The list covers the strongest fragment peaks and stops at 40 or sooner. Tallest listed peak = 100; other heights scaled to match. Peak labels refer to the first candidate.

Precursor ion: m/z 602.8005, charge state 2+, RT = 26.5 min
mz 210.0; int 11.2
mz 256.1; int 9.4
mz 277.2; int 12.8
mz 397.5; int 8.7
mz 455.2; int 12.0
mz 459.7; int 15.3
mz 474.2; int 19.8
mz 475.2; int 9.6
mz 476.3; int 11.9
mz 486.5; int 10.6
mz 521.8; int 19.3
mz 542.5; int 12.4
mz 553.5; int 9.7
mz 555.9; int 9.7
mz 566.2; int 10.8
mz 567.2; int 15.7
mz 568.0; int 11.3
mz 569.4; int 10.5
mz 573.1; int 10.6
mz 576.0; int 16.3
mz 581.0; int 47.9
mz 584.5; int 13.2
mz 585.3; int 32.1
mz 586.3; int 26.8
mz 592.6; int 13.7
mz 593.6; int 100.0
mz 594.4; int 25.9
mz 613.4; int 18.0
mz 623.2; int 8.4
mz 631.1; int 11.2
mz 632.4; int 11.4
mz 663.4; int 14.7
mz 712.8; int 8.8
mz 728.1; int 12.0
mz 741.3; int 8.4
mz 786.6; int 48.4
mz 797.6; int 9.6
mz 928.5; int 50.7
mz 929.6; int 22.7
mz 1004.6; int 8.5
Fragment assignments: y4 = 455.2 | y5 +S = 542.5 | y6 +A = 613.4 | y9 +SEV = 928.5 | b2 +YL = 277.2 | b6 = 663.4 | prec-H2O(2+) = 593.6 | y9 iso1 = 929.6
Likeliest peptide: YLSEVASGENK[+8.0142], probability 99%
Modified residues: a heavy SILAC label on K11 | Chemical formula: C45[13C]6H81N11[15N]2O20 | Calculated mass: 1203.5863 Da | Mass error: +0.1 ppm | Cleavages seen: 4 of 10 | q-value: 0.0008 | Protein's organism: Mus musculus | Measured neutral mass: 1203.586 Da

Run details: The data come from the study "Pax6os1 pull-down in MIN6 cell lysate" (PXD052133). Taxonomy: Mus musculus. Sample conditions: strain: MIN6; material: cell lysate; treatment: RNA pull-down; bait: Pax6os1 (heavy) mixed with Slc16a1 3' UTR control (light). Peptides were generated by digestion with trypsin. The mass spectrometer used was Orbitrap Fusion, with CID as the fragmentation method. The fragment scans are low resolution (about ±0.5 m/z).